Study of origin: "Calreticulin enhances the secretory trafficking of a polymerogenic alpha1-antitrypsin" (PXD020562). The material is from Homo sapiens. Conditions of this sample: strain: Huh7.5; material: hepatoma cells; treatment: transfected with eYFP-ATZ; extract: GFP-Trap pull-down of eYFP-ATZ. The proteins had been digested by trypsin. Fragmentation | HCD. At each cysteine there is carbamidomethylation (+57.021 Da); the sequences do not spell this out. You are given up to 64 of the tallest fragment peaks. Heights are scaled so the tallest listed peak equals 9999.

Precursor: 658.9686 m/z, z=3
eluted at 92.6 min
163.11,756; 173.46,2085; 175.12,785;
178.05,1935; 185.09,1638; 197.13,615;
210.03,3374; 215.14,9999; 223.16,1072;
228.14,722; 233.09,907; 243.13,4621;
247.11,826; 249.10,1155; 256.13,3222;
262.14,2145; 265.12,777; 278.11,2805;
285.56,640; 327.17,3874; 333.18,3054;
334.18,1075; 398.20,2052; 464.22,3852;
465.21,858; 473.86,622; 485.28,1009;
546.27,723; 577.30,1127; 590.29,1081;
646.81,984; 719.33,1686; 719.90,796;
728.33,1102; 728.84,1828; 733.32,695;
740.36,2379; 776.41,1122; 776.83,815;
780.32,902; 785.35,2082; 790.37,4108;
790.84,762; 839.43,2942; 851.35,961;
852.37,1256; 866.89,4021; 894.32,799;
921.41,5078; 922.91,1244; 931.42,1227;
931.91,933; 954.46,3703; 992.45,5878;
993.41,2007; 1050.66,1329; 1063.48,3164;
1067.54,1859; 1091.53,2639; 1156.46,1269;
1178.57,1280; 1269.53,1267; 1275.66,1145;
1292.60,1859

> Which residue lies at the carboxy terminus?
Lysine, symbol K.

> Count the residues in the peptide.
Peptide length = 16 residues.

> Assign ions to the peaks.
262.14  y2+ +DK
333.18  y3+ +A
464.22  y4+ +M
577.30  y5+ +I
740.36  y6+ +Y
839.43  y7+ +V
954.46  y8+ +N[+0.9840]
1091.53  y9+ +H
546.27  y9++
1178.57  y10+ +S
1292.60  y11+ +N
646.81  y11++
728.33  y12++ +Y
785.35  y13++ +N
866.89  y14++ +Y
931.42  y15++ +E
243.13  b2+ +LE
719.33  y12-H2O++
776.83  y13-NH3++
922.91  y15-NH3++
780.32  b6-NH3+
215.14  a2+
278.11  internal-YN

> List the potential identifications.
LEYNYNSHN[+0.9840]VYIMADK 0.99

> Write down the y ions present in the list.
y2, y3, y4, y5, y6, y7, y8, y9, y10, y11, y12, y13, y14 and y15.

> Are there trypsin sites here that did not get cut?
It has none.